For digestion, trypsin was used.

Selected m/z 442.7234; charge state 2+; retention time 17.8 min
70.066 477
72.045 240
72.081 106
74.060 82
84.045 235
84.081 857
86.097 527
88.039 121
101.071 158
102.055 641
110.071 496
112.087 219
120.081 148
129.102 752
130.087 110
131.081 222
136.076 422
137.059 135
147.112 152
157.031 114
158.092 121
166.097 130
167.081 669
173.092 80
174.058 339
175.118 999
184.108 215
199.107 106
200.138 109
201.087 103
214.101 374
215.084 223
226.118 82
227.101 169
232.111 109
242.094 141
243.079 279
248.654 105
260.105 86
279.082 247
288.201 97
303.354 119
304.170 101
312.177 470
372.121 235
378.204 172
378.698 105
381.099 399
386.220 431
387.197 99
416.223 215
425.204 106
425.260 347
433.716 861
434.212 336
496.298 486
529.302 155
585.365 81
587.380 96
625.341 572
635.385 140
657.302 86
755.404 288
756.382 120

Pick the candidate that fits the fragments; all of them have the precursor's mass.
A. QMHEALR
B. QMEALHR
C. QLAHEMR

It is B, QMEALHR. The number of matched b and y ions is 6 for A, 9 for B and 3 for C.

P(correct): 0.99
What each peak is: 175.118 [y1], 312.177 [y2], 425.260 [y3], 496.298 [y4], 248.654 [y4^2+], 625.341 [y5], 756.382 [y6], 378.698 [y6^2+], 260.105 [b2], 158.092 [y1-NH3], 304.170 [y5-H2O^2+], 242.094 [b2-H2O], 243.079 [b2-NH3], 372.121 [b3-NH3], 101.071 [a1], 232.111 [a2], 433.716 [parent-H2O^2+], 434.212 [parent-NH3^2+], 84.045 [immonium E-H2O], 86.097 [immonium L/I], 102.055 [immonium E], 110.071 [immonium H], 112.087 [immonium R-NH3]